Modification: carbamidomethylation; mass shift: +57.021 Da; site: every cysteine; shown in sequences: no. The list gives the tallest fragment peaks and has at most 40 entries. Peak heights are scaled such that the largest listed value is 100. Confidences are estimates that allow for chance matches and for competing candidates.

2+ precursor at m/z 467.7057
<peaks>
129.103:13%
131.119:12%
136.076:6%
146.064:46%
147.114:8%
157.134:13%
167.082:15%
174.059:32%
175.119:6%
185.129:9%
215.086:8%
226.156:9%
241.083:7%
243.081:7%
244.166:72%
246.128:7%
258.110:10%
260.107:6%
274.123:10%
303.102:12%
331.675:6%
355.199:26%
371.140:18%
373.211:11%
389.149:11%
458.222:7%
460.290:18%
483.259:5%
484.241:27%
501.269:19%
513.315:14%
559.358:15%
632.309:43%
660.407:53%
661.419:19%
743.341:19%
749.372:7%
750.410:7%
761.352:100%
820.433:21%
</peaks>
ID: (ac)-MEMQEPK - confident
PTMs: acetylation on the N-terminus; Elemental formula: C38H63N9O14S2; Calculated monoisotopic mass: 933.3936 Da; Mass error: +3.5 ppm; Cleavages seen: 6 of 6; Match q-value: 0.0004; Protein's organism: Mus musculus
Fragment annotation:
<peaks>
129.103:13% <y1-18>
131.119:12% <?>
136.076:6% <?>
146.064:46% <a1>
147.114:8% <y1>
157.134:13% <?>
167.082:15% <?>
174.059:32% <b1>
175.119:6% <?>
185.129:9% <?>
215.086:8% <?>
226.156:9% <y2-18>
241.083:7% <?>
243.081:7% <?>
244.166:72% <y2>
246.128:7% <?>
258.110:10% <internal QE>
260.107:6% <internal MQ>
274.123:10% <?>
303.102:12% <b2>
331.675:6% <?>
355.199:26% <y3-18>
371.140:18% <internal EMQ-18>
373.211:11% <y3>
389.149:11% <internal EMQ>
458.222:7% <?>
460.290:18% <?>
483.259:5% <y4-18>
484.241:27% <y4-17>
501.269:19% <y4>
513.315:14% <?>
559.358:15% <?>
632.309:43% <y5>
660.407:53% <?>
661.419:19% <?>
743.341:19% <y6-18>
749.372:7% <?>
750.410:7% <?>
761.352:100% <y6>
820.433:21% <?>
</peaks>
Another precursor seems to contribute: LCTVATLR, 2+, precursor 467.26. Ions: y1 175.119, b2 274.123, y4 460.290, y5 559.358, y6 660.407, y7 820.433

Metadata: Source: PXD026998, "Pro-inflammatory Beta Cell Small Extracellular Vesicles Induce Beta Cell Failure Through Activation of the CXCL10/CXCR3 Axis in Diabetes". The sample under study is from Mus musculus. Conditions of this sample: strain: MIN6; material: small extracellular vesicles from beta cells. The digest was prepared with trypsin. Setup: Orbitrap Fusion Lumos, HCD.